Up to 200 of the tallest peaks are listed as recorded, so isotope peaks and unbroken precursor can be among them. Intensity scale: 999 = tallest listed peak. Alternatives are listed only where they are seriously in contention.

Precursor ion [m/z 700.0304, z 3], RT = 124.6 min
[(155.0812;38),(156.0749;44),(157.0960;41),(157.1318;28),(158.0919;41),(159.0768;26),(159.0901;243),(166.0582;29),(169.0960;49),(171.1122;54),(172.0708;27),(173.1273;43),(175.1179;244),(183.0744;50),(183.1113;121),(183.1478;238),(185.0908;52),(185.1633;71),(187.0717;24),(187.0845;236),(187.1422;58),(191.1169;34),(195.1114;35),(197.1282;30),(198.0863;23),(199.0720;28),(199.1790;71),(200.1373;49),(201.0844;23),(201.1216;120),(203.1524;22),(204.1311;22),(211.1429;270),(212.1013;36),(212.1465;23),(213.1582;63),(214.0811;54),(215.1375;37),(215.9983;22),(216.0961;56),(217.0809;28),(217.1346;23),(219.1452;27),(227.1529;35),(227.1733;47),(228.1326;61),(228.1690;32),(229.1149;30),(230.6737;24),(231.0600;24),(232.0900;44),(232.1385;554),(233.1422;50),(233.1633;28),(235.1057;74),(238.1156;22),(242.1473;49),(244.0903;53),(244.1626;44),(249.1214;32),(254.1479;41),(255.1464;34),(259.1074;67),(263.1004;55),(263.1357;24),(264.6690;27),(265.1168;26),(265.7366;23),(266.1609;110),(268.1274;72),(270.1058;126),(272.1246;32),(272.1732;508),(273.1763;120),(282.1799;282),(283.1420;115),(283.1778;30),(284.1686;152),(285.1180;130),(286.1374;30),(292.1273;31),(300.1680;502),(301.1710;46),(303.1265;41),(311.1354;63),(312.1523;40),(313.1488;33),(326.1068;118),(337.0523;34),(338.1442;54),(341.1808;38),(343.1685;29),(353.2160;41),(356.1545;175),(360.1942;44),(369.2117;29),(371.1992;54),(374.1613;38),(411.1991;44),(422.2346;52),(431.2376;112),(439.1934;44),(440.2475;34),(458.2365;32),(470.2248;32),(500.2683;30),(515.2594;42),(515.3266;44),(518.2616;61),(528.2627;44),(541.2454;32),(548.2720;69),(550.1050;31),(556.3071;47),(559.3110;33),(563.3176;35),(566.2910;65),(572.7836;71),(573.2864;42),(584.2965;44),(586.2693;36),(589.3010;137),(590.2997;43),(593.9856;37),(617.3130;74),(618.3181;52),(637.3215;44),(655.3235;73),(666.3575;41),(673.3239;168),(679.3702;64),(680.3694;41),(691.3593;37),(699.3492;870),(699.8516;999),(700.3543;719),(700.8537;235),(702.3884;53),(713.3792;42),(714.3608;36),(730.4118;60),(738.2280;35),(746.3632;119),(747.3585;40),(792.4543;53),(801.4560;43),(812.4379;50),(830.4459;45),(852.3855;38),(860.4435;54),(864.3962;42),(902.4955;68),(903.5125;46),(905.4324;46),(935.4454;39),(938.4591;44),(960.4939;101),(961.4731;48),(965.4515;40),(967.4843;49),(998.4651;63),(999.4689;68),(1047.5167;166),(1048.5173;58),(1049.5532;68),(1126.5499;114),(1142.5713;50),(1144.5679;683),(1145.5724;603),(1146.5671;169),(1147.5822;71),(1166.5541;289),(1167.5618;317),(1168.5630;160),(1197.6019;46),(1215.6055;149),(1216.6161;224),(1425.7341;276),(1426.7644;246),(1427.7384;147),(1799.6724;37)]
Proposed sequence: LWASGSAPLAPSTIEWFHK, probability 99%
PTMs: none | Matched intensity: 33% | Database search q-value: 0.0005 | Measured neutral mass: 2097.069 Da
Assigned peaks: 284.1686 -> y2, 431.2376 -> y3, 617.3130 -> y4, 746.3632 -> y5, 960.4939 -> y7, 1047.5167 -> y8, 1144.5679 -> y9, 572.7836 -> y9++, 1215.6055 -> y10, 1425.7341 -> y12, 713.3792 -> y12++, 300.1680 -> b2, 371.1992 -> b3, 458.2365 -> b4, 515.2594 -> b5, 673.3239 -> b7, 266.1609 -> y2-H2O, 1126.5499 -> y9-H2O, 1197.6019 -> y10-H2O, 655.3235 -> b7-H2O, 967.4843 -> b18-H2O++, 272.1732 -> a2, 198.0863 -> internal ASG-H2O, 214.0811 -> internal SGS-H2O, 216.0961 -> internal ASG, 232.0900 -> internal SGS, 268.1274 -> internal PST-H2O, 282.1799 -> internal APL, 286.1374 -> internal PST, 303.1265 -> internal ASGS, 313.1488 -> internal GSAP, 353.2160 -> internal APLA, 369.2117 -> internal SAPL, 528.2627 -> internal PSTIE, 159.0901 -> W immonium, 273.1763 -> a2 isotope, 301.1710 -> b2 isotope, 573.2864 -> y9++ isotope, 618.3181 -> y4 isotope, 1048.5173 -> y8 isotope, 1145.5724 -> y9 isotope, 1146.5671 -> y9 2nd isotope

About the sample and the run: Protease: trypsin. Instrument used: Q Exactive. Fragmentation used: HCD.